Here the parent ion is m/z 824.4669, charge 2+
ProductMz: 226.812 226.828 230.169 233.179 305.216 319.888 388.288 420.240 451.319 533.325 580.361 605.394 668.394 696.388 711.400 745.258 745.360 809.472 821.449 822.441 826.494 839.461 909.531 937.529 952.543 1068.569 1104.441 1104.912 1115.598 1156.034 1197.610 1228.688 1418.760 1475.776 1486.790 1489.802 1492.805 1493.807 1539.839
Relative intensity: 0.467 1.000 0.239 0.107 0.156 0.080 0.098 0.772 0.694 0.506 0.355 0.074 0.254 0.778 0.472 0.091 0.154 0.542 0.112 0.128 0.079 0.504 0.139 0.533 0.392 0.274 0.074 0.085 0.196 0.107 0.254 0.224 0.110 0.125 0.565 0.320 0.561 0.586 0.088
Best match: [+304.2071]-DLYLQMEK[+304.2071] (prob. 0.99)
Formula: C62[13C]14H124N12[15N]4O21S | Calculated mass: 1646.9199 Da | Mass error: -0.4 ppm | Explained intensity: 59% | Bond coverage: 7 of 7 | From protein: Haem-binding uptake Tiki superfamily ChaN domain-containing protein (Bd2106, Q6MLA7)
What each peak is:
* 305.216 = tag ion
* 420.240 = b1
* 451.319 = y1
* 533.325 = b2
* 580.361 = y2
* 668.394 = a3
* 696.388 = b3
* 711.400 = y3
* 809.472 = b4
* 821.449 = y4-H2O
* 822.441 = y4-NH3
* 839.461 = y4
* 909.531 = a5
* 937.529 = b5
* 952.543 = y5
* 1068.569 = b6
* 1115.598 = y6
* 1197.610 = b7
* 1228.688 = y7

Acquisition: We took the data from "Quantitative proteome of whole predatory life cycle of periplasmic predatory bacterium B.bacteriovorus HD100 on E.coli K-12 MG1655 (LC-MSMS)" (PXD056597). In terms of species, the sample is from Bdellovibrio bacteriovorus HD100. Sample details: strain: HD100 and K-12 MG1655; material: cell pellet; genotype: wild type; medium: Ca/HEPES buffer. Digested with trypsin. Measurements were performed with Orbitrap Fusion Lumos as the instrument.